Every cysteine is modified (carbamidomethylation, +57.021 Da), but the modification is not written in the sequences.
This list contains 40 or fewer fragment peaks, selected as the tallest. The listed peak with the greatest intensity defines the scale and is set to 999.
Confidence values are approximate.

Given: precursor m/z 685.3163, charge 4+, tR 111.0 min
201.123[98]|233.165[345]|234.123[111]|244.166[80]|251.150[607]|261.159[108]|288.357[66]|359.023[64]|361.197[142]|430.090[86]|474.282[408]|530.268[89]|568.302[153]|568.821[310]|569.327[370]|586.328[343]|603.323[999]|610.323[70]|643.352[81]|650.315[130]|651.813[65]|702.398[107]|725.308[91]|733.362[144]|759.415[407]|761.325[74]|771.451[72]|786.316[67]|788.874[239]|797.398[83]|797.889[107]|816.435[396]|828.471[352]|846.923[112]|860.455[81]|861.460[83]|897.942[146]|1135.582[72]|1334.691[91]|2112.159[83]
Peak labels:
| m/z | ion |
|---|---|
| 361.197 | y2 |
| 474.282 | y3 |
| 603.323 | y4 |
| 702.398 | y5 |
| 759.415 | y6 |
| 816.435 | y7 |
| 251.150 | b2 |
| 650.315 | b6 |
| 651.813 | b12++ |
| 725.308 | b13++ |
Ranking:
- LHSSPQMAAQHNM[+15.9949]VDDGSGGVEIWR (0.65)
- LHSSPQM[+15.9949]AAQHNMVDDGSGGVEIWR (0.25)
The fragments leave the site open.
From protein: Scinderin (Scin, Q60604); Residues: 378-402

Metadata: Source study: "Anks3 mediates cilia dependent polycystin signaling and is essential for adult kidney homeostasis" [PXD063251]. The sample originates from Mus musculus. Sample details: strain: Pkd1 flox/flox; Pax8rtTA; TetOCre; material: primary kidney cell culture; extract: anti-Anks3 immunoprecipitate, 75 kDa gel band. Proteolysis was carried out with trypsin. Instrument = Q Exactive Plus.